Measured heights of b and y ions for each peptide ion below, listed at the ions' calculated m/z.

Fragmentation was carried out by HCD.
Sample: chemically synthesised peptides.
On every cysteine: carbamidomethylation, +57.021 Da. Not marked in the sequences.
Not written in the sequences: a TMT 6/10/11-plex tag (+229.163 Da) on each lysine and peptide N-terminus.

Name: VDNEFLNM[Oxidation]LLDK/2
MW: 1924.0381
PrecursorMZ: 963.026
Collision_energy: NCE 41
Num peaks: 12
329.239 28 b1
376.276 100 y1
444.266 74 b2
491.303 26 y2
558.308 22 b3
604.387 21 y3
687.351 64 b4
717.471 15 y4
834.419 53 b5
947.504 29 b6
1061.547 29 b7
1208.582 1 b8

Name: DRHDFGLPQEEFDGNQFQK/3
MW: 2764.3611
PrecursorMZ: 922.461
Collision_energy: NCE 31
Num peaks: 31
345.197 13 b1
376.276 52 y1
377.196 58 b4^2
450.730 6 b5^2
479.241 19 b6^2
504.334 42 y2
535.783 45 b7^2
584.309 13 b8^2
638.357 10 b3
648.338 29 b9^2
651.403 48 y3
712.860 39 b10^2
753.384 19 b4
777.381 52 b11^2
779.461 26 y4
848.412 29 y12^2
850.915 16 b12^2
893.504 16 y5
900.453 29 b5
908.429 100 b13^2
950.526 68 y6
957.474 13 b6
993.961 19 b15^2
1057.990 13 b16^2
1065.553 32 y7
1070.558 68 b7
1131.524 13 b17^2
1211.093 10 y18^2
1212.621 26 y8
1341.664 16 y9
1470.706 10 y10

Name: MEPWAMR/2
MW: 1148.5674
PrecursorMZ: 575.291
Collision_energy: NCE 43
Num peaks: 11
175.119 81 y1
306.159 10 y2
361.211 47 b1
377.197 9 y3
490.253 100 b2
563.276 4 y4
587.306 34 b3
660.329 84 y5
773.385 32 b4
789.371 8 y6
844.422 18 b5

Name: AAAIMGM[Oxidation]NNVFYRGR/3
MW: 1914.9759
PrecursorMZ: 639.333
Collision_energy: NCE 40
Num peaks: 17
175.119 59 y1
232.140 20 y2
301.207 27 b1
349.690 5 y5^2
372.244 33 b2
388.242 3 y3
399.224 10 y6^2
443.282 100 b3
456.246 20 y7^2
513.267 15 y8^2
551.305 5 y4
556.366 97 b4
687.406 21 b5
698.373 12 y5
744.428 35 b6
797.442 4 y6
911.485 4 y7

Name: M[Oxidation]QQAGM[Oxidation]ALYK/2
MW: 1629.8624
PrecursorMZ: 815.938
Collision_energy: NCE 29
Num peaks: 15
376.276 100 y1
377.206 46 b1
505.264 16 b2
539.339 99 y2
633.323 48 b3
652.423 37 y3
704.360 18 b4
723.460 37 y4
870.496 13 y5
927.517 48 y6
979.454 13 b7
998.554 38 y7
1092.538 36 b8
1254.671 30 y9
1255.601 39 b9

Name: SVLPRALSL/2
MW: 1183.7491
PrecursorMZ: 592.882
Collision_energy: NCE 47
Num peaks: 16
132.102 11 y1
219.134 21 y2
280.182 10 y5^2
317.202 39 b1
391.758 26 b5^2
416.271 82 b2
427.276 4 b6^2
483.819 3 b7^2
527.335 4 b8^2
529.355 100 b3
559.356 1 y5
626.407 3 b4
656.409 16 y6
769.493 4 y7
782.509 1 b5
868.561 4 y8

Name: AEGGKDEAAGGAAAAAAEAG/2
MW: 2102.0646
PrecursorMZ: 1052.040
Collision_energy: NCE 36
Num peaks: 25
147.076 2 y2
301.207 6 b1
430.250 9 b2
487.271 2 b3
544.293 1 b4
672.862 9 b10^2
701.372 29 b11^2
736.891 65 b12^2
772.409 95 b13^2
807.928 100 b14^2
843.447 80 b15^2
878.965 43 b16^2
901.551 1 b5
914.484 14 b17^2
979.005 10 b18^2
1014.524 2 b19^2
1016.578 7 b6
1145.620 3 b7
1216.657 3 b8
1287.694 3 b9
1344.716 1 b10
1401.737 2 b11
1472.775 2 b12
1543.812 2 b13
1614.849 2 b14